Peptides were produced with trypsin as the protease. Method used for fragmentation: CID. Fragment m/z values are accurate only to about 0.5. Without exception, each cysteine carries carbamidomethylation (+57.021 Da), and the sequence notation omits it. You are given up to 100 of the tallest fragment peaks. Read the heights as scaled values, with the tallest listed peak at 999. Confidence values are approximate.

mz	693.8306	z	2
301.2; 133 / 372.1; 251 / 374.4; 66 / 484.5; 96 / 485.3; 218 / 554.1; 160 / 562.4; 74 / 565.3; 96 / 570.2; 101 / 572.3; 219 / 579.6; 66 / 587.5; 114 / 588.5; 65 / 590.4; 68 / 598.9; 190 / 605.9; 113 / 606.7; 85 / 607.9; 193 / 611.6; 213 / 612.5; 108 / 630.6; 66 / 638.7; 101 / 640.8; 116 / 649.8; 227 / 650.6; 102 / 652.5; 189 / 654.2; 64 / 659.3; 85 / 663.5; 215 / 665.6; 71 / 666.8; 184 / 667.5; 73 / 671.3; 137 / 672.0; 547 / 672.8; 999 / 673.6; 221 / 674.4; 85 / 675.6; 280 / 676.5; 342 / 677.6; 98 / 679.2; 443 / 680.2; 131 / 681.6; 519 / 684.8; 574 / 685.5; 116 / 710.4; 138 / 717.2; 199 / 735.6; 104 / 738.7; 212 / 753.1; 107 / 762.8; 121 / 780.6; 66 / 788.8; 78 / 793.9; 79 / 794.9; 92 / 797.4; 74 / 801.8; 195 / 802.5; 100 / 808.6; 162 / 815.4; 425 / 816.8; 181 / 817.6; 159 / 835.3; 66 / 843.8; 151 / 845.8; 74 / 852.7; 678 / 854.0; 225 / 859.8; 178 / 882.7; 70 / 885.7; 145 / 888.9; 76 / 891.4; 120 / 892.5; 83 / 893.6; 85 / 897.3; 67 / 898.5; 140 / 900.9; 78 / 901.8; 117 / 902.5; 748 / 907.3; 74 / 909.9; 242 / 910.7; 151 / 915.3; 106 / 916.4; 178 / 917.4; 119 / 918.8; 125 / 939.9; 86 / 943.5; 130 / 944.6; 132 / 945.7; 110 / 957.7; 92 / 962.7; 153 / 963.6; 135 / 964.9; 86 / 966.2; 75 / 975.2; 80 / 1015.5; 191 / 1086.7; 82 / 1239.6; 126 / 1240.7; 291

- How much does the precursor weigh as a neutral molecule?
  Take the m/z, subtract 1.00728, multiply what remains by 2, and you get 1385.647 Da.

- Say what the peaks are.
  652.5 y5
815.4 y6
902.5 y7
1015.5 y8
1086.7 y9
607.9 y10++
301.2 b2
372.1 b3
485.3 b4
572.3 b5
898.5 b7
1240.7 b10
797.4 y6-H2O
684.8 prec-H2O++

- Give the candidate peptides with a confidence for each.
  1. [Carbamyl]-EQALSYYQDVK (confidence 90%)